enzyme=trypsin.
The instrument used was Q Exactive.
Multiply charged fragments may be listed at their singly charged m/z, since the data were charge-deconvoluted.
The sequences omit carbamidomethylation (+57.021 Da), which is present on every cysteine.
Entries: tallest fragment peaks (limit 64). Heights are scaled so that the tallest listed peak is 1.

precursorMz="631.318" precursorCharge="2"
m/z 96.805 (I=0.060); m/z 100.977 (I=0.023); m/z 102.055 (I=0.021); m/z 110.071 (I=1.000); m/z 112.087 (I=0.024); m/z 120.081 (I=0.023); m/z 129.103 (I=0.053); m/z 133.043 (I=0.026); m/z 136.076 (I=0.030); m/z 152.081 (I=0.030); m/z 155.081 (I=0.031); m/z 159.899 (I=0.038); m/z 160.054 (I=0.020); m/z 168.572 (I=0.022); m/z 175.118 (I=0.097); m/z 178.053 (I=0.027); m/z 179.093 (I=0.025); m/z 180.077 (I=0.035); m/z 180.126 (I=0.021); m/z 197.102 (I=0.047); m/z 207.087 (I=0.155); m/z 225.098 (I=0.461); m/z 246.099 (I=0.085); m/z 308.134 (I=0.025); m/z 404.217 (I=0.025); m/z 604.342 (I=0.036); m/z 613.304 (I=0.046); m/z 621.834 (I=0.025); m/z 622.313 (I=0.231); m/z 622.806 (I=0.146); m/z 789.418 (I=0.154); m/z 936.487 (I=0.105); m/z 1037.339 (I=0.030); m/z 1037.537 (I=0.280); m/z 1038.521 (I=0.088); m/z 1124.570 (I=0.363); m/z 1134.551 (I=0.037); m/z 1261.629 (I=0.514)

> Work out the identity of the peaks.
{"y1+ +R": 175.118, "y5+": 604.342, "y7+ +GQ": 789.418, "y8+ +F": 936.487, "y9+ +T": 1037.537, "y10+ +S": 1124.570, "b2+ +HS": 225.098, "b2-H2O+": 207.087, "b3-H2O+": 308.134, "a2+": 197.102, "parent-H2O++": 622.313, "parent-NH3++": 622.806, "parent+": 1261.629, "imm(H)": 110.071, "imm(R-NH3)": 112.087, "imm(F)": 120.081}

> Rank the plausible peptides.
HSTFGQSLTQR
Certainty: near certain

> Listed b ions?
b2.

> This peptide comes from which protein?
Neuroendocrine secretory protein 55 (GNAS, O95467), residues 152 to 162.

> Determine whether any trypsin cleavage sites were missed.
No.

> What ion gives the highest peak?
The peak at m/z 110.071 is imm(H): the immonium ion of histidine.